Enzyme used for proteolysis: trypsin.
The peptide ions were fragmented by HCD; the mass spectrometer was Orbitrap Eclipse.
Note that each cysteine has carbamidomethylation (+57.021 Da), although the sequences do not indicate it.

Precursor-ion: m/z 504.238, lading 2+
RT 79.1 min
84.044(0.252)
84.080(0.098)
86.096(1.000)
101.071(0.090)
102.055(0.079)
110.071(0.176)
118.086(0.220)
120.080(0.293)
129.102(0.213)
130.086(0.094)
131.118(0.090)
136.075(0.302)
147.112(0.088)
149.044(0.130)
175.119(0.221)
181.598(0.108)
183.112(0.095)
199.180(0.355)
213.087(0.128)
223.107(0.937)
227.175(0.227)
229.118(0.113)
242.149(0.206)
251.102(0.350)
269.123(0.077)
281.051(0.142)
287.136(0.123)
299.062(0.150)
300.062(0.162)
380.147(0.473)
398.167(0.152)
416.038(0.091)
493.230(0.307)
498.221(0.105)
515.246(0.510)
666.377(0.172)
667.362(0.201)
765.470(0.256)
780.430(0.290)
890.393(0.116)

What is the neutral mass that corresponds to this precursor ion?
1006.461 Da, from (m/z − 1.00728) × 2.

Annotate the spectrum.
y1 118.086; y5 515.246; b2 251.102; b3 380.147; b4 493.230; b8 890.393; y2-NH3 229.118; y5-NH3 498.221; a2 223.107; int(PD) 213.087; int(PDGQ) 398.167; imm. E-H2O 84.044; imm. L/I 86.096; imm. Q 101.071; imm. E 102.055; imm. Y 136.075

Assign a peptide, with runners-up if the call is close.
SYELPDGQV
Assignment confidence: 0.95

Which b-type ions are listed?
b2, b3, b4 and b8.

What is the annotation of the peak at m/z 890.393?
Assignment for m/z 890.393: b8, i.e. the first 8 residues (SYELPDGQ), charge 1+.

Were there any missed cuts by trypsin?
No site was missed.